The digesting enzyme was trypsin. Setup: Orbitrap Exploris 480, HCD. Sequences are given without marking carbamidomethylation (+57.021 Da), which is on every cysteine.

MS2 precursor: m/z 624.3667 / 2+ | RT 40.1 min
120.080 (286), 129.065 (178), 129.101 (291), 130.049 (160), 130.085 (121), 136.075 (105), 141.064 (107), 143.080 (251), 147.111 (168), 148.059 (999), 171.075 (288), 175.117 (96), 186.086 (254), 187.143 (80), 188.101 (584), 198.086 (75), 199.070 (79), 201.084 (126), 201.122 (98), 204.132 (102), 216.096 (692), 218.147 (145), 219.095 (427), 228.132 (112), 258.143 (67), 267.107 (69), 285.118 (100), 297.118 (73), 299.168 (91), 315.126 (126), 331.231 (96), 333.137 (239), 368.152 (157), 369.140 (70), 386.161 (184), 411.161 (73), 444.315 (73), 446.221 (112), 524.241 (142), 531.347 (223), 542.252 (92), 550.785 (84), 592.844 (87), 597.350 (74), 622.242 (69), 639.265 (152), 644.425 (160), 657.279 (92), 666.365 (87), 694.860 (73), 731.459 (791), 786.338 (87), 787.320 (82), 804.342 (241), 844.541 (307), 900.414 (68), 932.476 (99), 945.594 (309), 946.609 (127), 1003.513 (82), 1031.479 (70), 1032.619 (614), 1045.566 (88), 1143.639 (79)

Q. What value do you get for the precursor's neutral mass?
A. The neutral mass is 1246.719 Da, from (m/z − 1.00728) × 2.

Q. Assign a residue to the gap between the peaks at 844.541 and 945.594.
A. Spacing 101.053 -> threonine (T), residue mass 101.048.

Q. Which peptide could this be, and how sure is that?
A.
- NTSTISISLLAK, probability 0.99

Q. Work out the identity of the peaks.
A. y1-H2O (129.101) | y1-NH3 (130.085) | y1 (147.111) | a2 (188.101) | b2-H2O (198.086) | b2-NH3 (199.070) | y2-NH3 (201.122) | b2 (216.096) | y2 (218.147) | b3-H2O (285.118) | y3 (331.231) | b4-H2O (386.161) | y4 (444.315) | y5 (531.347) | y6 (644.425) | y7 (731.459) | y8 (844.541) | y9 (945.594) | y10 (1032.619)

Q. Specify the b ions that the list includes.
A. b2.

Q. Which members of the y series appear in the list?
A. y1, y2, y3, y4, y5, y6, y7, y8, y9 and y10.

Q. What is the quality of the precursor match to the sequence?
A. We calculate m/z 624.3639, so the error is +4.5 ppm.

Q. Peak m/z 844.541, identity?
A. The peak at m/z 844.541 is the ion y8, which here means the last 8 residues (ISISLLAK), charge 1+.